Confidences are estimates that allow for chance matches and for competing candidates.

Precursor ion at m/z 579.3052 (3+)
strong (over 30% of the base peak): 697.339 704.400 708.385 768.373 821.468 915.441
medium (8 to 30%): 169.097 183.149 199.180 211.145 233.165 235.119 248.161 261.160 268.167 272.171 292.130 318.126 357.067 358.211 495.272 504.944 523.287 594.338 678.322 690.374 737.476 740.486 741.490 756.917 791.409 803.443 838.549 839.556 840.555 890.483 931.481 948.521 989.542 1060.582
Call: HPFLVNLFAC(+71.04)FQTK (confidence 0.90)
Modified residues: propionamide on C10
Molecular formula: C83H122N20O19S
Monoisotopic mass: 1734.8916 Da
Precursor mass error: +1.3 ppm
Cleavages seen: 9 of 13
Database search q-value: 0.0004
Stretches of unproven order: H1-P2, F3-L4, F11-Q12, T13-K14
What each peak is: 233.165 -> internal FL-CO, 235.119 -> b2, 248.161 -> y2, 261.160 -> internal FL, 358.211 -> y3-H2O, 495.272 -> b4, 523.287 -> y4, 594.338 -> b5, 690.374 -> b6-H2O, 697.339 -> y5, 708.385 -> b6, 768.373 -> y6, 791.409 -> y13-NH3++, 821.468 -> b7, 915.441 -> y7

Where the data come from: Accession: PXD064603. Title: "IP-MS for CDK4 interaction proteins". The analysed material came from Homo sapiens. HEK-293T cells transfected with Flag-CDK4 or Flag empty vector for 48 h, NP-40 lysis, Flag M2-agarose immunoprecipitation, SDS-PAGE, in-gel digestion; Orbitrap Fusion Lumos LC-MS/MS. Experimental condition: strain: HEK-293T; material: cells; genotype: Flag-CDK4 overexpression; treatment: anti-Flag immunoprecipitation; time: 48 h after transfection; extract: Flag M2-agarose pull-down, SDS-PAGE. The proteins had been digested by trypsin. Instrument and fragmentation method: Orbitrap Fusion Lumos, HCD.